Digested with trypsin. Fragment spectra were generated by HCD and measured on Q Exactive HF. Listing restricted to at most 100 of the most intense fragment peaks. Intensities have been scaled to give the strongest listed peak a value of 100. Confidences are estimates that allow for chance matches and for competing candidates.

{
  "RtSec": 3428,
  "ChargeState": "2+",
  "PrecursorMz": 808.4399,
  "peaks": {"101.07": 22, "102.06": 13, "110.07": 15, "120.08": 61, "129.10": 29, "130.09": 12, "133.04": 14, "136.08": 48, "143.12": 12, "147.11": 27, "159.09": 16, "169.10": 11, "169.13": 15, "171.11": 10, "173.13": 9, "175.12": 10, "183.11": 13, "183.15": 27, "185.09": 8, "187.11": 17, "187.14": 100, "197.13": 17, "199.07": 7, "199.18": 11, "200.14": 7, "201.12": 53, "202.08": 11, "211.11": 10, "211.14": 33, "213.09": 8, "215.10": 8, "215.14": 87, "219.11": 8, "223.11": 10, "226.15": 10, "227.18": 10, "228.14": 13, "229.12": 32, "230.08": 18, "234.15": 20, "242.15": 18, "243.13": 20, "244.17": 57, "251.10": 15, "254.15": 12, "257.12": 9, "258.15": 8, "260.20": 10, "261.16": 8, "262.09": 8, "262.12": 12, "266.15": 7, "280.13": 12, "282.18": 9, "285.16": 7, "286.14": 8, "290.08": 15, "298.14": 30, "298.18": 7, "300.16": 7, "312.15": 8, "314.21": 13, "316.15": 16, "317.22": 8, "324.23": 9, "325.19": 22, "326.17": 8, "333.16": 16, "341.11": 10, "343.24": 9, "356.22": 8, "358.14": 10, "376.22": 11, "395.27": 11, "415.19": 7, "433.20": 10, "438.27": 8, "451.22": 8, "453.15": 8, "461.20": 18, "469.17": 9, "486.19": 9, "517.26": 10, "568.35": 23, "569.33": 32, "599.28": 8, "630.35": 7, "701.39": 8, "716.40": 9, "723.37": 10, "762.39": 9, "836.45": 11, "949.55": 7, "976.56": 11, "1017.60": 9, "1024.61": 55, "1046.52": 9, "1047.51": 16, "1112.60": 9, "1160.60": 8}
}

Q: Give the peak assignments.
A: 101.07 = Imm-Q | 102.06 = Imm-E | 120.08 = Imm-F | 129.10 = y1-H2O | 130.09 = y1-NH3 | 147.11 = y1 | 202.08 = a2 | 226.15 = y2-H2O | 230.08 = b2 | 244.17 = y2 | 341.11 = b3-NH3 | 343.24 = y3 | 358.14 = b3 | 469.17 = b4-NH3 | 486.19 = b4 | 599.28 = b5 | 1017.60 = y9

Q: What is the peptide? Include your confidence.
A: DNQQLIELTFAVPK, 99%